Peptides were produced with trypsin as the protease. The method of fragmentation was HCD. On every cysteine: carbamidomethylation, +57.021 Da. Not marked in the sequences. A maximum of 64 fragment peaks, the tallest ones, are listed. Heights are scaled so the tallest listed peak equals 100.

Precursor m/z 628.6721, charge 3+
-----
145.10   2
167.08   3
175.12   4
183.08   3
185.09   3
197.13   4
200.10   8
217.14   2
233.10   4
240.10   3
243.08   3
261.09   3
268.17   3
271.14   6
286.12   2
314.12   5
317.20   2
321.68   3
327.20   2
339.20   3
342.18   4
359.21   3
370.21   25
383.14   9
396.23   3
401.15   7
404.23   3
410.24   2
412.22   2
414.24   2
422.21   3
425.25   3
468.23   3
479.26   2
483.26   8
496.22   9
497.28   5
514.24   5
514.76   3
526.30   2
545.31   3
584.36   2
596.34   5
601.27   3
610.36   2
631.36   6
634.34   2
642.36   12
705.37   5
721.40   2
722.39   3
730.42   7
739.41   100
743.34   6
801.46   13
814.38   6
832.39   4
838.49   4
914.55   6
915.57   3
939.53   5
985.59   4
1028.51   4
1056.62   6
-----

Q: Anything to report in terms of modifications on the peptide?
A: The answer is no.

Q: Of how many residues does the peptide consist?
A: Number of residues: 19.

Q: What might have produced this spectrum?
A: EMASLSAAAITVPPSVPSR 99%

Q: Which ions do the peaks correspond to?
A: int. PS-H2O at 167.08; y1 at 175.12; int. PS at 185.09; int. VP at 197.13; a2 at 233.10; b2-H2O at 243.08; b2 at 261.09; b3-H2O at 314.12; y6++ at 321.68; int. AAAI at 327.20; y3-NH3 at 342.18; y3 at 359.21; y7++ at 370.21; b4-H2O at 401.15; b5-H2O at 514.24; y5 at 545.31; b6-H2O at 601.27; y6 at 642.36; y7-H2O at 721.40; y7-NH3 at 722.39; y7 at 739.41; b8-H2O at 743.34; b9-H2O at 814.38; b9 at 832.39; y8 at 838.49; y9 at 939.53; b11-H2O at 1028.51